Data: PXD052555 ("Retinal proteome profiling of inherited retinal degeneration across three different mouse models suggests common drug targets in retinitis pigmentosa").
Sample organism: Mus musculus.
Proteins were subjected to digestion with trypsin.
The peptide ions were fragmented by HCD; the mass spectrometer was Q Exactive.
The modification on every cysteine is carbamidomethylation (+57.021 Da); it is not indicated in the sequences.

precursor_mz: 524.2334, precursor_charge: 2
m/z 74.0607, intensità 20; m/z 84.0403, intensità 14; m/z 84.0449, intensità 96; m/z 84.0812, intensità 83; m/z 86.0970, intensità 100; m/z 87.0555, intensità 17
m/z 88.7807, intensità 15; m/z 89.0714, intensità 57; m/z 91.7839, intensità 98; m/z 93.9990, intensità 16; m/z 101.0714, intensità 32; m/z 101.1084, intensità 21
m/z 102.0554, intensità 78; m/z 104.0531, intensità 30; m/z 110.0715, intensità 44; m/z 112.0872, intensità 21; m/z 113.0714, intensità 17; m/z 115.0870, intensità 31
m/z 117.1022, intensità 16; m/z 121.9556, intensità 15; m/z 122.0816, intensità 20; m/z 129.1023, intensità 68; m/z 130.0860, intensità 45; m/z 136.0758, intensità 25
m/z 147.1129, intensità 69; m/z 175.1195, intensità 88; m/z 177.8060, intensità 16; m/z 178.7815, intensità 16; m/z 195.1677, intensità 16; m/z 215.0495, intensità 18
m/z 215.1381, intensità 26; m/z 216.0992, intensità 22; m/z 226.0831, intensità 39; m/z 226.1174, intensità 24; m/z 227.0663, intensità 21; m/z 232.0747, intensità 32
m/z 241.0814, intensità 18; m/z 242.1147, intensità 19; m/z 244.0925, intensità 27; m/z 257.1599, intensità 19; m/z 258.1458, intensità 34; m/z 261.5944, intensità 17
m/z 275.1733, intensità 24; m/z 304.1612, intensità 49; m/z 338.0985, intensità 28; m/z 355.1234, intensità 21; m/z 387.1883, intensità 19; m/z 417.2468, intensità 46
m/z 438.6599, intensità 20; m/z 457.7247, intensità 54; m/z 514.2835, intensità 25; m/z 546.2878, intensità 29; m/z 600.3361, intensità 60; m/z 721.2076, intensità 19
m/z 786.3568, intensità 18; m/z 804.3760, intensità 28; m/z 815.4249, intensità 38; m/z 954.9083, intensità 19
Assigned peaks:
- y1, 175.1195
- y2, 304.1612
- y3, 417.2468
- y4, 546.2878
- y6, 804.3760
- b2, 244.0925
- y6-H2O, 786.3568
- b2-H2O, 226.0831
- b2-NH3, 227.0663
- b3-H2O, 355.1234
- a1, 102.0554
- a2, 216.0992
- imm(E-H2O), 84.0449
- imm(L/I), 86.0970
- imm(N), 87.0555
- imm(R-NH3), 112.0872
Leading candidate: ENEEELER - almost certain, 99%
Mods: none
Theoretical neutral mass: 1046.4516 Da
Bond coverage: 5 of 7
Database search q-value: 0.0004
From protein: Phosphatidylinositol 4-kinase alpha (Pi4ka, E9Q3L2)
Organism: Mus musculus
Precursor neutral mass: 1046.452 Da
Order not shown by the fragments: E1-N2